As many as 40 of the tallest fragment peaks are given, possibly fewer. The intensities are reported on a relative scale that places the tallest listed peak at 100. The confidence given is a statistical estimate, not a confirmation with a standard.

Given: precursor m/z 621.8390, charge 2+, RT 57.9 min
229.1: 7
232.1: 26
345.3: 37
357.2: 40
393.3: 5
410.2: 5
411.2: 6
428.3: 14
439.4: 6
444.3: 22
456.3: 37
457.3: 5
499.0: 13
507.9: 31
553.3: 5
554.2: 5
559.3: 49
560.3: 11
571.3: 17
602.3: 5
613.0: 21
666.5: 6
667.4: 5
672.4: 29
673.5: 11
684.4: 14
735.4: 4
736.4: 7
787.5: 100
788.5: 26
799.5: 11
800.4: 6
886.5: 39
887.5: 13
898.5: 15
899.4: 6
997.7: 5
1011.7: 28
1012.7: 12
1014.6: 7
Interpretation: LDQVDLDVLGR
Chance of being right: 0.99
Lower-ranked matches: none
Elemental formula: C53H91N15O19
Error: +1.5 ppm
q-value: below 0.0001
Observed mass: 1241.663 Da
Residues whose order the peaks leave open: L1-D2, G10-R11
Peaks accounted for: 787.5 y7 | 559.3 y5 | 357.2 b3 | 886.5 y8 | 456.3 b4 | 345.3 y3 | 507.9 y9++ | 672.4 y6 | 1011.7 b9 | 232.1 y2 | 788.5 y7 13C | 444.3 y4 | 613.0 parent-H2O++ | 571.3 b5 | 898.5 b8 | 684.4 b6 | 428.3 a4 | 887.5 y8 13C | 499.0 y9-H2O++ | 1012.7 b9 13C | 799.5 b7 | 560.3 y5 13C | 673.5 y6 13C | 1014.6 y9 | 229.1 b2 | 666.5 b6-H2O | 899.4 b8 13C | 800.4 b7 13C | 439.4 b4-NH3 | 457.3 b4 13C | 554.2 b5-NH3 | 553.3 b5-H2O

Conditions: Biological source: Cutibacterium granulosum DSM 20700. Proteins were digested with trypsin. Peptides were fragmented with CID and the spectra were recorded on Orbitrap Fusion Lumos. The fragment scans are low resolution (about ±0.5 m/z).